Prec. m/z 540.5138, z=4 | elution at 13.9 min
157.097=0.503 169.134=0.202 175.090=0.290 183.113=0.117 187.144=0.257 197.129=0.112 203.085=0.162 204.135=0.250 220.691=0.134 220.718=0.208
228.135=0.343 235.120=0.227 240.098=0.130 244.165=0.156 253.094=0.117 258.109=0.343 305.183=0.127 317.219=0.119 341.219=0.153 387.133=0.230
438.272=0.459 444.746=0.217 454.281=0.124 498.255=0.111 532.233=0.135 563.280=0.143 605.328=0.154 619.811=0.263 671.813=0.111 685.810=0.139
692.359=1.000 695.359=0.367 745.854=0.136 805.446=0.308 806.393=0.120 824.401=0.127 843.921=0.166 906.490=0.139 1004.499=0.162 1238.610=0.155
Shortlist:
1) GVAMNPVDHPHGGGE(me)GRTSGGR	doubtful, 20%
2) GVAMNPVDHPHGGGEGR(me)TSGGR	doubtful, 15%
The site of the modification is ambiguous.
Neutral mass: 2158.026 Da
Fragment matches (top candidate): 1004.499 y11, 1238.610 y13, 619.811 y13^2, 745.854 y15^2, 843.921 y17^2, 157.097 b2, 228.135 b3

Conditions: Cleavage enzyme: trypsin. The measurements used Q Exactive HF as the mass spectrometer and HCD for fragmentation.